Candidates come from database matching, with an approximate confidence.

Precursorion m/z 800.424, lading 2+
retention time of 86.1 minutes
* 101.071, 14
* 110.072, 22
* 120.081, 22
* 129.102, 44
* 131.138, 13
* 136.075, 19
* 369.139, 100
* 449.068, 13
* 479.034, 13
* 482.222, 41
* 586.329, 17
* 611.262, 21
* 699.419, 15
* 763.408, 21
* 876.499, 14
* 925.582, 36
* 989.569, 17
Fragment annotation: immonium Q (101.071) | b3 (369.139) | b4 (482.222) | y5-64 (586.329) | b5 (611.262) | y6 (763.408) | y7 (876.499) | y8-64 (925.582) | y8 (989.569)
Peptide matches: {"(pyro)-QEQLELLITNLM(ox)R": "90%"}
Bond coverage: 5 of 12 | Residues the ladder does not order: Q1-Q3, I8-R13

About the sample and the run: The sample was prepared from Homo sapiens. Digestion of the proteins employed trypsin. Data were collected with HCD fragmentation on Q Exactive.